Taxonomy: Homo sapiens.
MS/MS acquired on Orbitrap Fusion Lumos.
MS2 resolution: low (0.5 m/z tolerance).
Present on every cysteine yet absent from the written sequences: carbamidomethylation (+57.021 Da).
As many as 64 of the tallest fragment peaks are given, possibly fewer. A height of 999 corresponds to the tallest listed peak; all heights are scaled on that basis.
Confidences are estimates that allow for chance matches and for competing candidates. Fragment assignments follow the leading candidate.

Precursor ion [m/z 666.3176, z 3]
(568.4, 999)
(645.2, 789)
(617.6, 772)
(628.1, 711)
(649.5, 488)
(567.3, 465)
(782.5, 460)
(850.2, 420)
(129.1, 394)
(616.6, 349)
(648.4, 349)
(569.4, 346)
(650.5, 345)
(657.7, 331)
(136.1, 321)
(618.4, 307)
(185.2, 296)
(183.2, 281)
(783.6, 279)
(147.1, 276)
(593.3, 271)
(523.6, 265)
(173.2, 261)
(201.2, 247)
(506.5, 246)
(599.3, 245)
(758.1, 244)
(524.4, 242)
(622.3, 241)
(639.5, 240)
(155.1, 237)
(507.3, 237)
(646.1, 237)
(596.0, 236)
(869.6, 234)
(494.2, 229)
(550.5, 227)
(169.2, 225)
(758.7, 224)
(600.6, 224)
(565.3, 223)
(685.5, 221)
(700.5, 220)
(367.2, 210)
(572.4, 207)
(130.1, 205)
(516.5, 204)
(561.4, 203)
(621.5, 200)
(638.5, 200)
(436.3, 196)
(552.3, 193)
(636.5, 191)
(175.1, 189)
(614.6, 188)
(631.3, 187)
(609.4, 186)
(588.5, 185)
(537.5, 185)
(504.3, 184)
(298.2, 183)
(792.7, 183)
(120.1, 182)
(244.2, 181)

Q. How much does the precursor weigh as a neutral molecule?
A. The neutral mass is 1995.931 Da, from (m/z − 1.00728) × 3.

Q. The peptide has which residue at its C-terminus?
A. Residue: lysine (K).

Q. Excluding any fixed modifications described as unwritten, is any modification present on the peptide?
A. Yes, as follows: phosphorylation on S4.

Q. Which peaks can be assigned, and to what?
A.
ion	m/z
y1-H2O	129.1
y1	147.1
a2	173.2
b2-H2O	183.2
b2	201.2
b3-H2O	298.2
y6	572.4
y12(2+)	616.6
y13(2+)	645.2
y7	685.5
y15(2+)	758.1
y8	782.5
y8 M+1	783.6
y16-H3PO4(2+)	792.7
y17-H3PO4(2+)	850.2
y9 or b17(2+)	869.6

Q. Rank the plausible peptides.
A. EADS[+79.9663]PEGPQHSPLAAGLLK, 0.98

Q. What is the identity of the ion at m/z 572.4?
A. m/z 572.4: y6, the last 6 residues (AAGLLK), charge 1+.

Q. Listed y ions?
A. y1, y6, y7, y8, y12, y13 and y15.